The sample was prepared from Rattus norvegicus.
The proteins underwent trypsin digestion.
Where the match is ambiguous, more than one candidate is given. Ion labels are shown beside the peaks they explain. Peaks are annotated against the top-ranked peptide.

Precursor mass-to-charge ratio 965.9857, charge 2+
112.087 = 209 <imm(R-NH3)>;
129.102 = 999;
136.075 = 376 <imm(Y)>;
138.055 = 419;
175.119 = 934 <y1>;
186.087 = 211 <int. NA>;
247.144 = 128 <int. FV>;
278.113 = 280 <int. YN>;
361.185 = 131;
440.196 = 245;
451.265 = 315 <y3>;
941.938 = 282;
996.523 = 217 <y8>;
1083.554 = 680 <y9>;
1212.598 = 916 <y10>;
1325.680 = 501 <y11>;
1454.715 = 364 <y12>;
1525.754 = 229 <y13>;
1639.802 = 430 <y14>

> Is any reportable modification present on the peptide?
No modification to report.

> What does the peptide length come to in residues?
16 residues.

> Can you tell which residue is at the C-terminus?
Arginine, R.

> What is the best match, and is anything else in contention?
KYNAELESGNQFVLYR, very high, 99%

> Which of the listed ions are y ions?
y1, y3, y8, y9, y10, y11, y12, y13 and y14.

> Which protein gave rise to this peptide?
T-kininogen 1 (Map1, P01048), residues 43 to 58; it is shared, with other genes numbering 3.

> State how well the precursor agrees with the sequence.
Theory gives m/z 965.9865; the error is then -0.8 ppm.